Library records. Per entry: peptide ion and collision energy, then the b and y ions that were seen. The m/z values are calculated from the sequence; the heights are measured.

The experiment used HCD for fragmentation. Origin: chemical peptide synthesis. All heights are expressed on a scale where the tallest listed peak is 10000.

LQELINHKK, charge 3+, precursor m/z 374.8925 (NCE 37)
147.11:5601 = y1;206.64:500 = y3^2;242.15:3799 = b2;263.66:700 = y4^2;275.21:8999 = y2
320.20:900 = y5^2;371.19:3201 = b3;376.74:1000 = y6^2;412.27:6802 = y3;526.31:10000 = y4
639.39:5298 = y5;752.48:1801 = y6;881.52:200 = y7

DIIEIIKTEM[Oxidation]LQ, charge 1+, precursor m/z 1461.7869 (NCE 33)
147.08:200 = y1;229.12:1200 = b2;260.16:100 = y2;342.20:2600 = b3;407.20:200 = y3
471.24:10000 = b4;584.33:6699 = b5;637.29:200 = y5;697.41:1801 = b6;765.38:2400 = y6
825.51:200 = b7;878.47:800 = y7;926.56:1899 = b8;991.55:400 = y8;1055.60:1000 = b9
1120.59:200 = y9;1202.63:400 = b10;1233.68:100 = y10;1315.72:200 = b11

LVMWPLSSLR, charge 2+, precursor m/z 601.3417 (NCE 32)
175.12:600 = y1;213.16:3601 = b2;288.20:200 = y2;336.71:1200 = y6^2;344.20:1000 = b3
429.75:400 = y7^2;462.27:500 = y4;530.28:400 = b4;575.35:400 = y5;672.40:10000 = y6
858.48:2700 = y7;989.52:3999 = y8;1088.59:300 = y9

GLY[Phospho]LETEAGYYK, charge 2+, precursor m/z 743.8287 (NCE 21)
147.11:1500 = y1;171.11:2400 = b2;310.18:3201 = y2;414.14:10000 = b3;473.24:1100 = y3
527.23:5000 = b4;530.26:3501 = y4;601.30:4399 = y5;656.27:5098 = b5;658.78:2700 = y10^2
715.32:1500 = y11^2;730.34:3899 = y6;757.32:1700 = b6;831.39:8198 = y7;886.36:1500 = b7
957.40:1700 = b8;960.43:7402 = y8;1014.42:700 = b9;1073.52:6802 = y9;1177.48:1600 = b10
1316.54:5498 = y10;1340.54:900 = b11

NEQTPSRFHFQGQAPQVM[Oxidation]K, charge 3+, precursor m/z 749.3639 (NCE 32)
147.11:4614 = y1;244.09:7690 = b2;294.15:6152 = y2;372.15:5386 = b3;393.22:1538 = y3
473.20:3076 = b4;549.26:5386 = b9^2;618.33:8462 = y5;622.79:1538 = b10^2;686.82:3076 = b11^2
689.37:3076 = y6;717.35:2307 = y12^2;779.36:5386 = b13^2;814.88:9229 = b14^2;874.45:4614 = y8
887.45:10000 = y15^2;927.44:6152 = b16^2;937.97:4614 = y16^2;960.45:2307 = b8;976.97:2307 = b17^2
1002.00:3076 = y17^2;1002.50:6152 = y9;1097.51:3845 = b9;1244.58:769 = b10

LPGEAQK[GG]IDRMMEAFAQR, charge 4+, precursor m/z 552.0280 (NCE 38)
175.12:4199 = y1;211.14:1300 = b2;261.15:800 = y4^2;303.18:2500 = y2;374.21:10000 = y3
397.21:800 = b4;468.25:700 = b5;521.28:8501 = y4;562.28:300 = b14^3;570.28:4600 = y9^2
592.32:6499 = y5;596.30:500 = b6;611.30:300 = b15^3;611.83:500 = b10^2;627.79:6099 = y10^2
677.35:700 = b11^2;684.33:7598 = y11^2;698.01:2200 = y17^3;721.36:3799 = y6;805.40:4500 = y12^2
807.39:700 = b13^2;838.44:400 = b7;852.40:1899 = y7;869.43:2300 = y13^2;904.95:3601 = y14^2
969.47:2000 = y15^2;983.44:1000 = y8;997.98:5298 = y16^2

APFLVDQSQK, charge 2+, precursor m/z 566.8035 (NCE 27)
147.11:700 = y1;169.10:3000 = b2;275.17:300 = y2;316.17:2700 = b3;362.20:600 = y3
429.25:1600 = b4;482.76:800 = y8^2;490.26:1100 = y4;528.32:800 = b5;531.28:10000 = y9^2
605.29:3501 = y5;643.34:500 = b6;704.36:6401 = y6;771.40:200 = b7;817.44:4900 = y7
858.44:100 = b8;964.51:5601 = y8;986.49:200 = b9;1061.56:400 = y9